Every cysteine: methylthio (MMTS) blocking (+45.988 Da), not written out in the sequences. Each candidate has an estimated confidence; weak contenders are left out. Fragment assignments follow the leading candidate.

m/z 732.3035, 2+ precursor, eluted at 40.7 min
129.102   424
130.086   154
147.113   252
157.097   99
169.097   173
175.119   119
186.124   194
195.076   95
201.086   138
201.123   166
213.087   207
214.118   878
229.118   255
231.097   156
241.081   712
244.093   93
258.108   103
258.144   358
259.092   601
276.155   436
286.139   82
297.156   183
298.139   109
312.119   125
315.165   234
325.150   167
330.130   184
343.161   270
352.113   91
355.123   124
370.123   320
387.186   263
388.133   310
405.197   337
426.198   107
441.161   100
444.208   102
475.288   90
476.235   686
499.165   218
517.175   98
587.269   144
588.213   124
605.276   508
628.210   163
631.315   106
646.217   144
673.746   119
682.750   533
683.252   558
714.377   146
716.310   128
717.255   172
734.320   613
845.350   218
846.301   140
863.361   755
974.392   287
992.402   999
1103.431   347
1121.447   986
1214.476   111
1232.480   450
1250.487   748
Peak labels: 147.113 -> y1 +K, 276.155 -> y2 +E, 405.197 -> y3 +E, 476.235 -> y4 +A, 605.276 -> y5 +E, 734.320 -> y6 +E, 863.361 -> y7 +E, 992.402 -> y8 +E, 1121.447 -> y9 +E, 1250.487 -> y10 +E, 214.118 -> b3 +GGV, 343.161 -> b4 +E, 129.102 -> y1-H2O, 130.086 -> y1-NH3, 258.144 -> y2-H2O, 387.186 -> y3-H2O, 587.269 -> y5-H2O, 716.310 -> y6-H2O, 845.350 -> y7-H2O, 974.392 -> y8-H2O, 1103.431 -> y9-H2O, 1232.480 -> y10-H2O, 325.150 -> b4-H2O, 186.124 -> a3, 315.165 -> a4, 157.097 -> int. GV, 201.086 -> int. EA, 201.123 -> int. VE-CO, 229.118 -> int. VE, 231.097 -> int. EE-CO, 241.081 -> int. EE-H2O, 259.092 -> int. EE, 286.139 -> int. GVE, 312.119 -> int. EEA-H2O, 330.130 -> int. EEA, 370.123 -> int. EEE-H2O, 388.133 -> int. EEE, 517.175 -> int. EEEE
Proposed peptide: GGVEEEEEEAEEK
Estimated confidence: 99%
Molecular formula: C58H90N14O30 | Calculated mass: 1462.5947 Da | Precursor mass error: -1.6 ppm | Explained intensity: 77% | Bond coverage: 10 of 12 | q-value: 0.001 | Precursor neutral mass: 1462.592 Da | Residues the ladder does not order: G1-V3

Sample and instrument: Material from Marchantia polymorpha was analysed. The proteins underwent trypsin digestion. The instrument was Orbitrap Exploris 480, and the fragmentation method was HCD.